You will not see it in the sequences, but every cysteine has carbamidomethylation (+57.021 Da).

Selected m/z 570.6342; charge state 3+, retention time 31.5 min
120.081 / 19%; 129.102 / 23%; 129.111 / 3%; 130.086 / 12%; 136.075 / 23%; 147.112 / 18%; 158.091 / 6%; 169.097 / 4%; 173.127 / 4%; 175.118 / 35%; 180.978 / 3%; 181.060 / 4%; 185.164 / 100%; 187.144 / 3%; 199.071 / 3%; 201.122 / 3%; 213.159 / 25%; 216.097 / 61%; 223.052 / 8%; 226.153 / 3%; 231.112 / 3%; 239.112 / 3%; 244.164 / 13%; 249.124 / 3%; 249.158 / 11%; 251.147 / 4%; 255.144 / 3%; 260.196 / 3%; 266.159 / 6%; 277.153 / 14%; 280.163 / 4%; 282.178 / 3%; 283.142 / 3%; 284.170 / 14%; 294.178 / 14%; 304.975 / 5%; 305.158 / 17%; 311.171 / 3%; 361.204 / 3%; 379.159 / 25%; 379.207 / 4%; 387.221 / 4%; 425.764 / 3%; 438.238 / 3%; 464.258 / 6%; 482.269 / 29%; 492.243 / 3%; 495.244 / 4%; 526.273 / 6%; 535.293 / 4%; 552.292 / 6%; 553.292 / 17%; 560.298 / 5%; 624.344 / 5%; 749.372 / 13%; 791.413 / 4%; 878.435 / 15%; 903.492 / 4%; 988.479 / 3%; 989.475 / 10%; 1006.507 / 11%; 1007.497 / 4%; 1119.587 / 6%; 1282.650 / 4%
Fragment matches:
185.164,a2
216.097,internal SQ
482.269,y4
379.159,internal SQY
213.159,b2
129.102,y1-H2O
136.075,Y immonium
147.112,y1
878.435,y8
277.153,internal YL
284.170,y2
749.372,y13 2+
130.086,y1-NH3
1006.507,y9
249.158,internal YL-CO
989.475,y9-NH3
1119.587,y10
266.159,y2-H2O
464.258,y4-H2O
560.298,y10 2+
173.127,internal IS-CO
535.293,y5-H2O
1282.650,y11
169.097,internal AP
495.244,y9-NH3 2+
791.413,y7
239.112,internal TH
201.122,internal IS
282.178,b3-H2O
492.243,internal ISQY
Likeliest peptide: VISQYLQSTHAPTHK
Estimated confidence: 0.99
Modified residues: none
Molecular formula: C76H120N22O23
Explained intensity: 67%
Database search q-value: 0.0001
Source protein: Poly [ADP-ribose] polymerase 2 (Parp2, O88554)
Protein positions: 357-371
Species: Mus musculus
Neutral mass: 1708.881 Da
Stretches of unproven order: V1-I2, S3-Q4, T9-A11, P12-T13

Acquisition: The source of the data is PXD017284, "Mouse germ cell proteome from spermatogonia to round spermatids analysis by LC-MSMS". The sample was prepared from Mus musculus. Sample conditions: material: male germ cells; fraction: fraction 5. The sample was digested using trypsin. The instrument in this experiment was Q Exactive HF; ions were fragmented by HCD.